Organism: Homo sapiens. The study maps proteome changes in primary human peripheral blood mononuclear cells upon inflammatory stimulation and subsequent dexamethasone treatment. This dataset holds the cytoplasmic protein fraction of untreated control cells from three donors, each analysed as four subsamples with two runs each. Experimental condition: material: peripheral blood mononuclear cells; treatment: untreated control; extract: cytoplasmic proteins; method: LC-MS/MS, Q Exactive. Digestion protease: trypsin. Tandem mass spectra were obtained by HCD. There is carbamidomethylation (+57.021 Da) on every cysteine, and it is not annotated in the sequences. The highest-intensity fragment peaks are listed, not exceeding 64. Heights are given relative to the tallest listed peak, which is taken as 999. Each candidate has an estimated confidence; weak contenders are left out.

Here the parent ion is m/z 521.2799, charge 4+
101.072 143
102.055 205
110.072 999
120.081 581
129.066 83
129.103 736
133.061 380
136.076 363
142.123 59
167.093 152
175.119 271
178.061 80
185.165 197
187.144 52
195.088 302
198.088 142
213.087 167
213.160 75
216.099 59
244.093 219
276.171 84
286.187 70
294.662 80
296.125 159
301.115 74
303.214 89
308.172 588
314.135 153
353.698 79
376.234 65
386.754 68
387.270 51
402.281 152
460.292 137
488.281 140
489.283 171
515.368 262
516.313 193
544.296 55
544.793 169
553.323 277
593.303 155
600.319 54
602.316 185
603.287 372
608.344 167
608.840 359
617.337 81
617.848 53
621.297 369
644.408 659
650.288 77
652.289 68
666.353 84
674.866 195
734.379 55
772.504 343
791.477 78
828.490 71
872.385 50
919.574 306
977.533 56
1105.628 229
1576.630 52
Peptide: LGHPDTLNQ(deam)GEFKELVRK (confidence 90%) / LGHPDTLN(deam)QGEFKELVRK (confidence 10%)
Modified residues: deamidation on Q9; Molecular formula: C92H148N26O29; Precursor error: -0.0 ppm; Intensity explained: 72%; Bond coverage: 11 of 17; Protein match: Protein S100-A9 (S100A9, P06702); Residues the ladder does not order: L1-H3, P4-T6, G10-E11, R17-K18
Matched peaks for the leading candidate:
110.07 immonium H
129.10 y1-H2O
644.41 y5
308.17 b3
120.08 immonium F
603.29 b6-H2O
621.30 b6
608.84 y10-H2O²⁺
772.50 y6
919.57 y7
195.09 int GH
553.32 y9²⁺
515.37 y4
1105.63 y9
244.09 int NQ(deam)
102.06 immonium E
185.17 int LV-CO
674.87 y11²⁺
213.09 int PD
296.13 int PDT-H2O
593.30 a6
314.14 int PDT
402.28 y3
167.09 int GH-CO
460.29 y7²⁺
303.21 y2
666.35 y11-NH3²⁺
276.17 int FK
213.16 int LV
301.12 int NQ(deam)G
286.19 y2-NH3
386.75 y6²⁺
216.10 int NQ(deam)-CO
734.38 b7
617.85 y10²⁺